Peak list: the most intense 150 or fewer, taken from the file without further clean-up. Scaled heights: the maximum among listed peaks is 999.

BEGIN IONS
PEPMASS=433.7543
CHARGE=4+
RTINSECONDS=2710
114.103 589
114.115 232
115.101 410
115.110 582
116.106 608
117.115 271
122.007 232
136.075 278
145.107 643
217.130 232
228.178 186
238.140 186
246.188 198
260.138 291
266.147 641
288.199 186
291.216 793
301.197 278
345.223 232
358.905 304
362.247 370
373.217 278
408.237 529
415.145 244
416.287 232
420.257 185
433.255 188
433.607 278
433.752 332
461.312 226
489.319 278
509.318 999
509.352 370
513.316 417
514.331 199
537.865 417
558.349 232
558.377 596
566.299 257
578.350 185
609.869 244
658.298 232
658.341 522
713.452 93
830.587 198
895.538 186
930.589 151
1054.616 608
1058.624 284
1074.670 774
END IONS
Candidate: [+144.1021]-VPPAC[+45.9877]PFK[+144.1021]PVAK[+144.1021] (confidence 0.99)
Precursor mass error: -3.5 ppm
Explained intensity: 47%
Bond coverage: 8 of 11
Observed mass: 1730.988 Da
Stretches of unproven order: V1-A4
Marked peaks:
114.103  reporter ion
114.115  reporter ion
115.110  reporter ion
116.106  reporter ion
117.115  reporter ion
145.107  tag ion
291.216  y1
345.223  y2-NH3
358.905  y7+++
362.247  y2
415.145  PPAC[+45.9877] internal
433.752  precursor++++
461.312  y3
489.319  y6++
509.318  b4
558.377  y4
830.587  y5
1074.670  y7

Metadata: This sample is of Arabidopsis thaliana origin. Protein cleavage by trypsin. The instrument was TripleTOF 5600.